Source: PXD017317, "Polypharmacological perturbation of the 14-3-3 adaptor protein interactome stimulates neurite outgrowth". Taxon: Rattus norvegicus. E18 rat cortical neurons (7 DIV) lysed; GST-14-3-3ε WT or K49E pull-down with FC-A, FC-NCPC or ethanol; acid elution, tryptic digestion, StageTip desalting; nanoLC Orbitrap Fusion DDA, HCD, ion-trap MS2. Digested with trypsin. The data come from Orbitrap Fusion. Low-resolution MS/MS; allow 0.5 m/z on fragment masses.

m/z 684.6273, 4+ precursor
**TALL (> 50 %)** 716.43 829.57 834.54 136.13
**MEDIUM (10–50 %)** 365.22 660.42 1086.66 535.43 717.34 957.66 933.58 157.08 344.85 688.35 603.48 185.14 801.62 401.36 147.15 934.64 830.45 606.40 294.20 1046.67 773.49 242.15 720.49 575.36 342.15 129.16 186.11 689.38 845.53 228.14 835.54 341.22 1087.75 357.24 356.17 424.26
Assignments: 147.15 y1 +K, 294.20 y2 +F, 365.22 y3 +A, 535.43 y5 +GI, 606.40 y6 +A, 720.49 y7 +N, 834.54 y8 +N, 933.58 y9 +V, 1046.67 y10 +L, 185.14 b2 +AL, 341.22 b3 +R, 603.48 b5 +DF, 716.43 b6 +L, 829.57 b7 +L, 957.66 b8 +Q, 1086.66 b9 +E, 845.53 b15²⁺, 129.16 y1-H2O, 157.08 a2, 575.36 a5, 136.13 Imm-Y, 717.34 b6 isotope, 830.45 b7 isotope, 835.54 y8 isotope, 934.64 y9 isotope, 1087.75 b9 isotope
Proposed sequence: ALRDFLLQEYGGLNVLVNNAGIAFK (confidence 99%)
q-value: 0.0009; Precursor neutral mass: 2734.480 Da; Residues the ladder does not order: A1-L2, D4-F5, Y10-V15, G21-I22